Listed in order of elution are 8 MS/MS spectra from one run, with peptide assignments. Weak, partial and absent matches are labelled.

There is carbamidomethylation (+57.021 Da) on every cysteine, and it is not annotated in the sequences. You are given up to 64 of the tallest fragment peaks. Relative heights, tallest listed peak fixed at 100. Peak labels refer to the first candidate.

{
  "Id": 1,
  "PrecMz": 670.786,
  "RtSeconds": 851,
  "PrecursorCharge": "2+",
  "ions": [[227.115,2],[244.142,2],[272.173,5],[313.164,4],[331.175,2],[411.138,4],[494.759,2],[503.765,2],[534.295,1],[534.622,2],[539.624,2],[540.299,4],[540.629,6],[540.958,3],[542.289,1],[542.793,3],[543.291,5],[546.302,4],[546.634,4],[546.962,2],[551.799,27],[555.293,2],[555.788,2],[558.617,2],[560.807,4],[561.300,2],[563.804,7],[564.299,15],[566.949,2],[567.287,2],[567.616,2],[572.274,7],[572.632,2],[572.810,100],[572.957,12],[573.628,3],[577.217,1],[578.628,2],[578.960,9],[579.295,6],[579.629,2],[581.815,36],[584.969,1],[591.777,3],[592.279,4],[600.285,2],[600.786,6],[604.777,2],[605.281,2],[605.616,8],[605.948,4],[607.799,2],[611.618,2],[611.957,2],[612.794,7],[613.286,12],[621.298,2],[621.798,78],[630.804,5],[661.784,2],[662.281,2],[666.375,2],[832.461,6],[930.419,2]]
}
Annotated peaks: 621.798 precursor-H3PO4²⁺ | 832.461 y7-H3PO4 | 272.173 y2 | 313.164 b3-H3PO4 | 411.138 b3 | 662.281 precursor-NH3²⁺ | 244.142 b2 | 661.784 precursor-H2O²⁺ | 930.419 y7 | 227.115 b2-NH3 | 666.375 y5 | 577.217 b5-H3PO4
Candidate sequences:
  SRS(+79.97)PS(+79.97)HTRPR 0.80
  SRS(+79.97)PSHT(+79.97)RPR 0.05

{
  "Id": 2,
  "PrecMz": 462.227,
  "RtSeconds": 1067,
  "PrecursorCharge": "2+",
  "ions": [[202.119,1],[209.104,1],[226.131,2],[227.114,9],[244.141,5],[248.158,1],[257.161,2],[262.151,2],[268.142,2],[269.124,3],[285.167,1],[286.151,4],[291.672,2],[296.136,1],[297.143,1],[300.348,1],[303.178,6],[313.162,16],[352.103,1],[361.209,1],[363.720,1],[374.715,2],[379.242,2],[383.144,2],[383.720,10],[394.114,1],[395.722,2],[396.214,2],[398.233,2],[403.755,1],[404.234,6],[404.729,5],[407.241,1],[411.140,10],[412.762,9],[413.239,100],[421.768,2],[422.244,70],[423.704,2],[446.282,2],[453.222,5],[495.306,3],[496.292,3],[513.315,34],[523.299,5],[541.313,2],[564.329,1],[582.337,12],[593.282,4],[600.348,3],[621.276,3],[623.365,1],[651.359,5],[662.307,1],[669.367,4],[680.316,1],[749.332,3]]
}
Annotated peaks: 413.239 precursor-H3PO4²⁺ | 513.315 y4 | 313.162 b3-H3PO4 | 582.337 y5-H3PO4 | 411.140 b3 | 227.114 b2-NH3 | 303.178 y2 | 453.222 precursor-H2O²⁺ | 651.359 b6-H3PO4 | 244.141 b2 | 523.299 b5-H3PO4 | 593.282 a5 | 286.151 y2-NH3 | 621.276 b5 | 495.306 y4-H2O | 749.332 b6 | 496.292 y4-NH3 | 291.672 y5-H3PO4²⁺ | 257.161 y4²⁺ | 262.151 b5-H3PO4²⁺ | 226.131 b2-H2O | 383.144 a3 | 662.307 y5-H2O | 394.114 b3-NH3 | 285.167 y2-H2O | 680.316 y5
Candidate sequences:
  SRS(+79.97)PIQR 0.45
  SRS(+79.97)PLQR 0.45

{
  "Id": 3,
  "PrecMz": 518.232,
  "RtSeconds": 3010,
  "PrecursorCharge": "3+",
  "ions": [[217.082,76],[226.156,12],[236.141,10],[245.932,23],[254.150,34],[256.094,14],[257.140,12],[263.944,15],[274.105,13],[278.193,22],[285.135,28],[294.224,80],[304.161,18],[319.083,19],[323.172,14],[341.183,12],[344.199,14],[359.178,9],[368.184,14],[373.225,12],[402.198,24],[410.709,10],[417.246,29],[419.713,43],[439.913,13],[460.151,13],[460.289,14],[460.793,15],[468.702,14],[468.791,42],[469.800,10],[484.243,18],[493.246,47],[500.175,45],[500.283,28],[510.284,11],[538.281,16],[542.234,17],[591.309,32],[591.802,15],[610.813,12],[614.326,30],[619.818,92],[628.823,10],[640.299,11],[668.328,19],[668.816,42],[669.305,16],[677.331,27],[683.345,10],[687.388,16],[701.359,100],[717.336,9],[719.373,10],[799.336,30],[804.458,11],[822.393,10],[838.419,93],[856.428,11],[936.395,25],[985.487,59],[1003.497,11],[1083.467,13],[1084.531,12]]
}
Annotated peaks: 701.359 y6-H3PO4 | 838.419 y7-H3PO4 | 619.818 y11-H3PO4²⁺ | 217.082 b2 | 985.487 y8-H3PO4 | 493.246 y8-H3PO4²⁺ | 419.713 y7-H3PO4²⁺ | 668.816 y11²⁺ | 254.150 internal GPV | 591.309 y10-H3PO4²⁺ | 614.326 y5-H3PO4 | 799.336 y6 | 417.246 y3 | 500.283 y4-H3PO4 | 285.135 internal FH | 677.331 y12-H3PO4²⁺ | 936.395 y7 | 304.161 y2 | 542.234 y8²⁺ | 256.094 b3-H2O | 344.199 internal PVF | 468.702 y7²⁺ | 1083.467 y8 | 274.105 b3 | 257.140 internal FH-CO | 640.299 y10²⁺
Candidate sequences:
  TDGPVFHSNT(+79.97)LER 0.95
Matched intensity: 59% | Bonds covered: 7 of 12

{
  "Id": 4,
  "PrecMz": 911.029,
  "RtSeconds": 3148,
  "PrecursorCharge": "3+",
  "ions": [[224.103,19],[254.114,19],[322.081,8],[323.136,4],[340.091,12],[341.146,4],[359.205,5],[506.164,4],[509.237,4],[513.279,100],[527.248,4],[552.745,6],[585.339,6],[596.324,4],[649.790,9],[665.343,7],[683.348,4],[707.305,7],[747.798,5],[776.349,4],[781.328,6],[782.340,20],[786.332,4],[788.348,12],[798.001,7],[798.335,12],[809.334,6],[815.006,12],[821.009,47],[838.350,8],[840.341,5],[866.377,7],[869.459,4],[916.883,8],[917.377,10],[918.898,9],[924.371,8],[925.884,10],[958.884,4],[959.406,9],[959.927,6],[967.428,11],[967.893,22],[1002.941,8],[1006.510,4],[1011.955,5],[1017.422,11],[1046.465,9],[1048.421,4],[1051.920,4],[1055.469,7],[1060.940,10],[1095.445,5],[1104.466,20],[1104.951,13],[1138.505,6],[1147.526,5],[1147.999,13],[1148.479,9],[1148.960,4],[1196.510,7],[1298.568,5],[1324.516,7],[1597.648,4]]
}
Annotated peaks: 513.279 y5 | 967.893 y18²⁺ | 340.091 b3 | 798.335 y23³⁺ M+1 | 967.428 y9 | 1017.422 y19²⁺ | 1060.940 y20²⁺ | 918.898 y18-H3PO4²⁺ | 649.790 y12²⁺ | 322.081 b3-H2O | 838.350 y15²⁺ | 924.371 y17²⁺ | 798.001 y23³⁺ | 707.305 y13²⁺ | 1055.469 y21-H3PO4²⁺ | 1196.510 y23²⁺ | 781.328 y7 | 552.745 y10²⁺ | 1095.445 y21-H2O²⁺ | 1011.955 y20-H3PO4²⁺ | 359.205 y3 | 1298.568 y12 | 869.459 y9-H3PO4 | 1006.510 y10-H3PO4 | 506.164 b5-H2O | 958.884 y18-H2O²⁺ | 596.324 y6-H3PO4 | 683.348 y7-H3PO4
Candidate sequences:
  ATS(+79.97)PSSSVSGDFDDGHHSVST(+79.97)PGPSR 0.65
  ATS(+79.97)PSSSVSGDFDDGHHSVS(+79.97)TPGPSR 0.20
  AT(+79.97)SPSSSVSGDFDDGHHSVST(+79.97)PGPSR 0.05

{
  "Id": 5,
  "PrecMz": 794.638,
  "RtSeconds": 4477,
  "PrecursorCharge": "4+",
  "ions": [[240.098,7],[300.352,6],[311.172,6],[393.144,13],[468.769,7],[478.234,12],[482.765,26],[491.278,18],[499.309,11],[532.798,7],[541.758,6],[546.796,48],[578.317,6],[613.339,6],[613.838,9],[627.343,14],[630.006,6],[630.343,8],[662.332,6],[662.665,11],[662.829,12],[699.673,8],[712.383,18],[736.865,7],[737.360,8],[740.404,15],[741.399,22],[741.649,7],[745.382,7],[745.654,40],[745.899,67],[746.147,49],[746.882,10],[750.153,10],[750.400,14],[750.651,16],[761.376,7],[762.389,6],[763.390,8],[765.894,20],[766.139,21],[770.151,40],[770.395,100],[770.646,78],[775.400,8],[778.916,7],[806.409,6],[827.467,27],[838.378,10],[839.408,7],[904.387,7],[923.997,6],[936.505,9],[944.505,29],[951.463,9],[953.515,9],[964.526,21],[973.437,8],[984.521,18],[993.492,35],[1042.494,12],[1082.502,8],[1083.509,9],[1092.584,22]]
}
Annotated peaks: 770.395 precursor-H3PO4⁴⁺ M+1 | 770.646 precursor-H3PO4⁴⁺ M+2 | 546.796 b9²⁺ | 770.151 precursor-H3PO4⁴⁺ | 993.492 y18-H3PO4²⁺ | 827.467 b7 | 482.765 b8²⁺ | 1092.584 b9 | 964.526 b8 | 712.383 y13-H3PO4²⁺ | 627.343 b5 | 1042.494 y18²⁺ | 499.309 y4 | 613.838 y11-H3PO4²⁺ M+1 | 761.376 y13²⁺ | 778.916 b14-H3PO4²⁺ | 662.332 y11²⁺ | 613.339 y11-H3PO4²⁺
Candidate sequences:
  LRLEDSLHQPLQGS(+79.97)PTRPAS(+79.97)AFDRPAR 0.70
  LRLEDSLHQPLQGS(+79.97)PT(+79.97)RPASAFDRPAR 0.20

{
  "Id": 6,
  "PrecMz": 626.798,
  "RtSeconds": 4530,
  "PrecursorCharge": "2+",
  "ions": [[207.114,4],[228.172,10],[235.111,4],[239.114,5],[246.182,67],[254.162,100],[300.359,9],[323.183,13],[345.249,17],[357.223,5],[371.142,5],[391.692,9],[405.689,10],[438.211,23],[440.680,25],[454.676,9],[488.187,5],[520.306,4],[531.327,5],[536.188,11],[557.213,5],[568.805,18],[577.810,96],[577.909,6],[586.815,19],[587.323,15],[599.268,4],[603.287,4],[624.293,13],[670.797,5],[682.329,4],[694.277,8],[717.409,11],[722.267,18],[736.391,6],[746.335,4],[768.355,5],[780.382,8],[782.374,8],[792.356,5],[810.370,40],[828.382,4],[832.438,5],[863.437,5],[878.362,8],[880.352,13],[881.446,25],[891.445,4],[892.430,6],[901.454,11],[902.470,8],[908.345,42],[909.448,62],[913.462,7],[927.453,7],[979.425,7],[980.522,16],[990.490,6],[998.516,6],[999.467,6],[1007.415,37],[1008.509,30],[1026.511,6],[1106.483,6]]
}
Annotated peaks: 254.162 b2 | 577.810 precursor-H3PO4²⁺ | 246.182 y2 | 908.345 b6 | 810.370 b6-H3PO4 | 1007.415 b7 | 1008.509 b8-H3PO4 | 438.211 b4-H3PO4 | 722.267 b5 | 345.249 y3 | 880.352 a6 | 624.293 b5-H3PO4 | 323.183 b3-H3PO4 | 536.188 b4 | 717.409 y5 | 901.454 y7-H3PO4 | 228.172 y2-H2O | 405.689 b6-H3PO4²⁺ | 454.676 b6²⁺ | 979.425 a7 | 1106.483 b8 | 998.516 y8-H3PO4 | 832.438 y6 | 531.327 y4
Candidate sequences:
  RPS(+79.97)DWWVVK 0.99
Matched intensity: 62% | Bonds covered: 7 of 8 | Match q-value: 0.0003

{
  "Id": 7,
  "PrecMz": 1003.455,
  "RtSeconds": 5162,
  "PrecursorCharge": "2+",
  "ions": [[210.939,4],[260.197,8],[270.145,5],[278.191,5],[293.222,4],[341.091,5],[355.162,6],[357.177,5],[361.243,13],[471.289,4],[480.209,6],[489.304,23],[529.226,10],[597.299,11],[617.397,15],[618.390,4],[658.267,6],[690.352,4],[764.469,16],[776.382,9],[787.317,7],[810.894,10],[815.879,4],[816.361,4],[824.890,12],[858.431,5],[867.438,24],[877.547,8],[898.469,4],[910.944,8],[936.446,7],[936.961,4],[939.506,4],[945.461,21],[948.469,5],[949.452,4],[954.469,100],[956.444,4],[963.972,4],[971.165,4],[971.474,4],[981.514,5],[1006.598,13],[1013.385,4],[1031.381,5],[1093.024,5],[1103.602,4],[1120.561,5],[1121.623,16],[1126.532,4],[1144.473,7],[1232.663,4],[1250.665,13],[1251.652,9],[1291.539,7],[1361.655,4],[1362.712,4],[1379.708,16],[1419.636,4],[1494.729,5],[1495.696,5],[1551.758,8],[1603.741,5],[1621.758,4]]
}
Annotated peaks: 954.469 precursor-H3PO4²⁺ | 867.438 y16-H3PO4²⁺ | 489.304 y5 | 764.469 y7 | 1121.623 y10 | 1379.708 y12 | 617.397 y6 | 1250.665 y11 | 1006.598 y9 | 361.243 y3 | 529.226 b6-H3PO4 | 810.894 y15-H3PO4²⁺ | 776.382 y14²⁺ | 260.197 y2 | 910.944 y17-H3PO4²⁺ | 1551.758 y14 | 877.547 y8 | 787.317 b8-H3PO4 | 1291.539 b12-H3PO4 | 1144.473 b11-H3PO4 | 658.267 b7-H3PO4 | 1494.729 y13 | 270.145 b3-H2O | 357.177 b4-H3PO4 | 1031.381 b10-H3PO4 | 1103.602 y10-H2O | 690.352 y12²⁺ | 1419.636 b13-H3PO4 | 1232.663 y11-H2O | 471.289 y5-H2O
Candidate sequences:
  SSLS(+79.97)GDEEDELFKGATLK 0.98
Matched intensity: 66% | Bonds covered: 12 of 17

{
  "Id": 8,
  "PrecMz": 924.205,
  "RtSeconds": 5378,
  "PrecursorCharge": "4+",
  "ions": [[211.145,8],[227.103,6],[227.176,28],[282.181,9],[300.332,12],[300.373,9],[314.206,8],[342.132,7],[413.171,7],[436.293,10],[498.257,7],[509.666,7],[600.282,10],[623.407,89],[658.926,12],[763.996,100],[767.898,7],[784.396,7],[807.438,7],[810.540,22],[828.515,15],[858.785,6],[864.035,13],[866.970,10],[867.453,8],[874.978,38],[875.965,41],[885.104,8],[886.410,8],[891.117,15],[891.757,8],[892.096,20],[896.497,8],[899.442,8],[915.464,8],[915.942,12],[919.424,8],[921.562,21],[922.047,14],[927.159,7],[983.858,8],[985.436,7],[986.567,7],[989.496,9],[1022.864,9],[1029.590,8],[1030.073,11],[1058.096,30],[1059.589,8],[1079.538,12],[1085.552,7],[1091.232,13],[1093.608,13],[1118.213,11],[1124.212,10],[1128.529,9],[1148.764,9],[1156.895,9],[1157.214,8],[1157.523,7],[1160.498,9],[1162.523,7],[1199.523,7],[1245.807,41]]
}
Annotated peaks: 763.996 y14²⁺ | 623.407 y11²⁺ | 1245.807 y11 | 1058.096 y20²⁺ | 227.176 b2 | 828.515 y15²⁺ | 864.035 y16²⁺ | 1093.608 y21²⁺ | 658.926 y12²⁺ | 436.293 internal PPIK | 1148.764 y10 | 282.181 internal PLA | 211.145 internal PL | 1029.590 y19²⁺ | 314.206 b3 | 509.666 y14³⁺ | 413.171 internal DAEP | 227.103 internal EP
Candidate sequences:
  ILSS(+79.97)MGNDDKS(+79.97)SIAGSEDAEPLAPPIKPIKPVTR 0.25
  ILSSMGNDDKS(+79.97)S(+79.97)IAGSEDAEPLAPPIKPIKPVTR 0.25
  ILSS(+79.97)MGNDDKSS(+79.97)IAGSEDAEPLAPPIKPIKPVTR 0.20
  ILS(+79.97)SMGNDDKS(+79.97)SIAGSEDAEPLAPPIKPIKPVTR 0.05
  anything else 0.25

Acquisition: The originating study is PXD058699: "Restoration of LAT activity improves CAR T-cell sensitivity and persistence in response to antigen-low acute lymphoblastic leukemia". Derived from Homo sapiens. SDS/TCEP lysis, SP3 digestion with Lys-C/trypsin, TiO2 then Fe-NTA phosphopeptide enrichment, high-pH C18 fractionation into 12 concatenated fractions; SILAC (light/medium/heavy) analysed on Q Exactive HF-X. Conditions of this sample: strain: Jurkat (CD22BBz CAR clone) co-incubated with NALM6; material: cells; time: 15 min co-incubation; extract: phosphopeptides (TiO2 and Fe-NTA enrichment); fraction: high pH fraction 11. Enzyme: trypsin. Run on Q Exactive HF-X, fragmented with HCD.